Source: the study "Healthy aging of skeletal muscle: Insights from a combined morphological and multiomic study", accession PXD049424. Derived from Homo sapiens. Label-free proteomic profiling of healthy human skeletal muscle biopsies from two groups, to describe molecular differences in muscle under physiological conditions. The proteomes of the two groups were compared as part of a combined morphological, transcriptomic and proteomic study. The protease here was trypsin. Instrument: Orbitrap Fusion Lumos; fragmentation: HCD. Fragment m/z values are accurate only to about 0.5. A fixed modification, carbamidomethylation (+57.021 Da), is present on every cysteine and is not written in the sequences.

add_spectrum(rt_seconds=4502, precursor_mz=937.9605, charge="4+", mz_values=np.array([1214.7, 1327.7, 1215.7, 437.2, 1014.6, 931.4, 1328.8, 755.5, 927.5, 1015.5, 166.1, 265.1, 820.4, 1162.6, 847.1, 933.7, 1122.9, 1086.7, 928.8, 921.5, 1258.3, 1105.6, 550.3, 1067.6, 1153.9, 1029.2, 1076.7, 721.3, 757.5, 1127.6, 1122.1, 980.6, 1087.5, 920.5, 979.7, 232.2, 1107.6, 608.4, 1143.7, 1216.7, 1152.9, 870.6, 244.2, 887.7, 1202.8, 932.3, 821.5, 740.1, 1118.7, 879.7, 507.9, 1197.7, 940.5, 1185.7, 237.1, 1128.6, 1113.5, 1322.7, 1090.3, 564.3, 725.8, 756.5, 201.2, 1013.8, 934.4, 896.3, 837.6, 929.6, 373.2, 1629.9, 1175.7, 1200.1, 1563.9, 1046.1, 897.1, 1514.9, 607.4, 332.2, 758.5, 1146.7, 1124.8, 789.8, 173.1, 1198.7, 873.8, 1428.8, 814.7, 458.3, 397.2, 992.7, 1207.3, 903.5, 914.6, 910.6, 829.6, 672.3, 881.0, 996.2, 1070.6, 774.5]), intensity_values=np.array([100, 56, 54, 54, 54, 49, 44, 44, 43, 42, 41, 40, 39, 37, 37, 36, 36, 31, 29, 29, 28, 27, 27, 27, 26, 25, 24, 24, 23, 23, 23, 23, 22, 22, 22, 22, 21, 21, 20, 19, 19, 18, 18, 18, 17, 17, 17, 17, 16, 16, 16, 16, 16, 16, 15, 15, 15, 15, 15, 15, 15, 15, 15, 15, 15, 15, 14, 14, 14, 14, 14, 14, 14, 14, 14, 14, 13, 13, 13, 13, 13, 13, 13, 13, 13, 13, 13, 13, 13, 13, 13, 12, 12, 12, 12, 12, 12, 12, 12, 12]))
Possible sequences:
- [Formyl]-HVGDLGNVTADKDGVADVSIEDSVISLSGDHCIIGR: 0.70
- something else: 0.30
Observed mass: 3747.813 Da
Peak assignments:
1214.7 y11
1327.7 y12
1215.7 y11 iso1
437.2 b4
1014.6 y9
1328.8 y12 iso1
755.5 y6
927.5 y8
1015.5 y9 iso1
166.1 b1
265.1 b2
820.4 b8
847.1 b17(2+)
933.7 p-H2O(4+)
1086.7 y20(2+)
921.5 b9
550.3 b5
1029.2 y19(2+)
721.3 b7
757.5 y14(2+)
1127.6 y10
1122.1 y21(2+)
979.7 y18(2+)
232.2 y2
1107.6 b11
887.7 b18-H2O(2+)
1202.8 b24-H2O(2+)
821.5 b8 iso1
1118.7 b22(2+)
879.7 y16(2+)
507.9 y9(2+)
237.1 a2
1128.6 y10 iso1
756.5 y6 iso1
1200.1 y23(2+)
1514.9 y29(2+)
607.4 b6
173.1 y3(2+)
458.3 y4